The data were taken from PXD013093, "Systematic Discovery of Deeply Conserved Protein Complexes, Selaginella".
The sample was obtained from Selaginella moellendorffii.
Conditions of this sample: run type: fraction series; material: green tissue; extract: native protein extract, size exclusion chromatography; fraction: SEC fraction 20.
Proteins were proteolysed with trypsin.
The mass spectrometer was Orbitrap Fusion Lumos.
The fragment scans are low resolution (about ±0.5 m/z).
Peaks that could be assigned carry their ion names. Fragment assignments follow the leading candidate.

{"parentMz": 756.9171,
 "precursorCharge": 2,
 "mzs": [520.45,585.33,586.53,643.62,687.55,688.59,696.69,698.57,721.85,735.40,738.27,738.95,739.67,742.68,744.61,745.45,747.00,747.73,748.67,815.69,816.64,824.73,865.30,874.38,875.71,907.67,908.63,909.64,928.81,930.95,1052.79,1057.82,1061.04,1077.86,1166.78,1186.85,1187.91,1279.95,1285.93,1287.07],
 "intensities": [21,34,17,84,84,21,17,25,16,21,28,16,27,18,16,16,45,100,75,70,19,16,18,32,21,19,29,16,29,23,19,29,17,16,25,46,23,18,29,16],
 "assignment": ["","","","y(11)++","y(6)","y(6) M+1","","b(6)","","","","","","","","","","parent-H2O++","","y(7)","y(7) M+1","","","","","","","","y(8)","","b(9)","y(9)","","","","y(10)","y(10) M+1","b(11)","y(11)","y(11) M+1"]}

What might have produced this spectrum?
NIVEEIKPEQVSK (near certain)

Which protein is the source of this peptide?
Uncharacterized protein (SELMODRAFT_144795, D8R8P3), residues 269 to 281.

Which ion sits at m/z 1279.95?
m/z 1279.95 is due to b(11), that is, the first 11 residues (NIVEEIKPEQV), charge 1+.

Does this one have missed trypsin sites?
It has none.

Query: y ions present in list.
y6, y7, y8, y9, y10 and y11.